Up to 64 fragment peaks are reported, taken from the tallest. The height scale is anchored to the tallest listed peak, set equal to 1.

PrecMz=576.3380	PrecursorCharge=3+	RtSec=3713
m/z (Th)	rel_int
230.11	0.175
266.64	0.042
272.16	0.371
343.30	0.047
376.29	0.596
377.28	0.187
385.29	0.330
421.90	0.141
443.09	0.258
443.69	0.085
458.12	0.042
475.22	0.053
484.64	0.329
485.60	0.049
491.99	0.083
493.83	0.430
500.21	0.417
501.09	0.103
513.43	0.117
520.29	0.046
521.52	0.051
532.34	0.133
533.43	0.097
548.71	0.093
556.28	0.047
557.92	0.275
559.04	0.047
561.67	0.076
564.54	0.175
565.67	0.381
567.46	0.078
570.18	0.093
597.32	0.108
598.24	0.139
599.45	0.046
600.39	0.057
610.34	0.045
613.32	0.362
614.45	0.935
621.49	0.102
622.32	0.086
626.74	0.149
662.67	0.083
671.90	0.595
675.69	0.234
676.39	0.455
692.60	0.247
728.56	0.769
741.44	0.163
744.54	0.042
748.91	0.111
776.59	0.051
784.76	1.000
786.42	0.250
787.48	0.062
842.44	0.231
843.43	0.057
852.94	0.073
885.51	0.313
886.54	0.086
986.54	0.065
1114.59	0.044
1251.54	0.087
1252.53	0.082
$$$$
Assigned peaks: b10²⁺ or b4 (614.45), b12²⁺ (728.56), b11²⁺ (671.90), b8²⁺ (493.83), y4 (500.21), y2 (272.16), y5 (613.32), y3 (385.29), b7 (885.51), b9²⁺ (557.92), b7²⁺ (443.09), b6 (786.42), y7 (842.44), y6 (741.44), y7²⁺ (421.90), b3 (513.43), y4 13C (501.09), b7 13C (886.54), b8 (986.54), b6 13C (787.48), y7 13C (843.43), b9 (1114.59)
Plausible peptides:
- [TMT6plex]-AVITGDVTQIDLPR, 0.99
PTMs: a TMT 6/10/11-plex tag on the N-terminus; Molecular formula: C73[13C]4H132N19[15N]O24; Calculated monoisotopic mass: 1725.9828 Da; Matched intensity: 51%; From protein: PhoH-like protein (ybeZ, P0A9K5); Organism: Escherichia coli; Neutral mass: 1725.992 Da; Stretches of unproven order: A1-I3, T4-D6, P13-R14

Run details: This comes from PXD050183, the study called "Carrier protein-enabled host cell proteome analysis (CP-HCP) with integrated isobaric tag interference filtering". The sample was sourced from Escherichia coli. Recorded for this sample: strain: DH5-alpha; material: cell lysate digest; medium: LB broth. The proteins underwent trypsin digestion. Tandem mass spectra were obtained on Orbitrap Fusion by means of CID fragmentation. Fragments were measured at unit resolution, so match them within 0.5 m/z.